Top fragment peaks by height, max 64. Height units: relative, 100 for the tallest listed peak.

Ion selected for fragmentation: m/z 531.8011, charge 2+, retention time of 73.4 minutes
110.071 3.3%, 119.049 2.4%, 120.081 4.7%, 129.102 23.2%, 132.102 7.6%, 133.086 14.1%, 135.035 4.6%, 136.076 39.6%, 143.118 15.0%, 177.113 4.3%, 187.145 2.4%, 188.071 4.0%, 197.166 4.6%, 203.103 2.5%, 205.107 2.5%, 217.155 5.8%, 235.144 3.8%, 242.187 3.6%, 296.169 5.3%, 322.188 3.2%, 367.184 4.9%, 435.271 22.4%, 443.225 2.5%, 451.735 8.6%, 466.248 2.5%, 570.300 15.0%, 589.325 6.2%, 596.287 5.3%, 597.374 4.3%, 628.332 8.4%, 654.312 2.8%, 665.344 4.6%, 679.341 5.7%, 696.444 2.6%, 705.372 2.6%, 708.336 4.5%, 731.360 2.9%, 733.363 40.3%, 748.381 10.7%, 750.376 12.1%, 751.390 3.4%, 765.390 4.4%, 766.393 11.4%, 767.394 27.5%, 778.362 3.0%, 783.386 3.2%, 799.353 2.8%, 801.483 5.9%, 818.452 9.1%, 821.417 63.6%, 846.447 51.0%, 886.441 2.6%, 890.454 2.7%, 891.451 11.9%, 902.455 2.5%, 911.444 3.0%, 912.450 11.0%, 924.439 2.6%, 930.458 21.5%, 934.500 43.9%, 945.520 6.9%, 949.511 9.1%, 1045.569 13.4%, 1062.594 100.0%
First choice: KLAAEDFRL (prob. 99%)
Mods: none
Formula: C48H79N13O14
Calculated mass: 1061.5869 Da
Error: +0.7 ppm
Explained intensity: 37%
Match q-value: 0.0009
Source protein: Keratin, type I cytoskeletal 20 (KRT20, P35900)
Residues: 149-157
Taxon: Homo sapiens
Order not shown by the fragments: E5-D6, F7-R8
Marked peaks:
- 132.102: y1
- 435.271: y3
- 679.341: y5
- 750.376: y6
- 821.417: y7
- 934.500: y8
- 242.187: b2
- 628.332: b6
- 1062.594: precursor
- 120.081: immonium F

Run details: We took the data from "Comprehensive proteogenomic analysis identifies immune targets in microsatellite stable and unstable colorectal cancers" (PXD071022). organism=Homo sapiens. Sample details: material: primary tumor tissue (colon); clinical group: colorectal adenocarcinoma; extract: HLA class I peptides (W6/32 immunoprecipitation). Measurement was carried out with no protease digestion. Acquisition instrument: Orbitrap Ascend.